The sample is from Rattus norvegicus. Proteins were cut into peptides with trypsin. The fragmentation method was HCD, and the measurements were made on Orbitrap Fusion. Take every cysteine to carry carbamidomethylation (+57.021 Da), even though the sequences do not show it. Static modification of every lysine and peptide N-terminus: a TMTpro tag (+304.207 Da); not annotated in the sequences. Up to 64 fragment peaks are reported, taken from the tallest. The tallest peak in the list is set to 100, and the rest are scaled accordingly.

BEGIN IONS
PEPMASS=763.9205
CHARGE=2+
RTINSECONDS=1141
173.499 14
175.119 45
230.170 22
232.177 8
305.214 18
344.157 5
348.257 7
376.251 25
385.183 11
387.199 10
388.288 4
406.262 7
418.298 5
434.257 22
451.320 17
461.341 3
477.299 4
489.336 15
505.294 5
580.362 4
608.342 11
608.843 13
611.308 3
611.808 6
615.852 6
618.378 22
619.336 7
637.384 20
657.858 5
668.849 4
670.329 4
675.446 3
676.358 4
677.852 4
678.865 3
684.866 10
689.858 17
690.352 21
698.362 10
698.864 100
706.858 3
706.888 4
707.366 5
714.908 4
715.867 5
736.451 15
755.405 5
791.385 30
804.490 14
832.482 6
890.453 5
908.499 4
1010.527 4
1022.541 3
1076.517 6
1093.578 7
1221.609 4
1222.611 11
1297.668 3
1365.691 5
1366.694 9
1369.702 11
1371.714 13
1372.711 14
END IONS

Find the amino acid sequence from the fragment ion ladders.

Precursor at m/z 763.9205 and 2+, hence neutral mass 1525.826 Da.

y series, read from the C-terminus, starting from water plus a proton (19.018):
y1 451.320: +432.302 = K(+304.21)
y2 580.362: +129.042 = E
y3 637.384: +57.022 = G
y4 736.451: +99.067 = V
y6 908.499: +172.048 = a gap consistent with D + G
y7 1022.541: +114.042 = N
y8 1093.578: +71.037 = A
Remaining mass between the last y ion and MH+: 433.26 = E with the terminal +304.21

Take a proton (1.007) as the start and read the b series from the N-terminus:
b1 434.257: +433.250 = E with the terminal +304.21
b2 505.294: +71.037 = A
b3 619.336: +114.042 = N
b4 676.358: +57.022 = G
b5 791.385: +115.027 = D
b6 890.453: +99.068 = V
b? 1076.517: +186.064 = a gap consistent with W, or A + D, or E + G
From the last b ion to the whole peptide (MH+ - H2O): 432.31 = K(+304.21)

The match is the peptide EANGDVGEK. Its calculated mass is 1525.823 Da.

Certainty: 99%
Labelled peaks:
* 451.320 = y1 +K
* 580.362 = y2 +E
* 637.384 = y3 +G
* 736.451 = y4 +V
* 908.499 = y6 +GD
* 1022.541 = y7 +N
* 1093.578 = y8 +A
* 434.257 = b1 +E
* 505.294 = b2 +A
* 619.336 = b3 +N
* 676.358 = b4 +G
* 791.385 = b5 +D
* 890.453 = b6 +V
* 1076.517 = b8 +GE
* 406.262 = a1
* 477.299 = a2
* 755.405 = precursor-17(2+)
* 305.214 = cleaved tag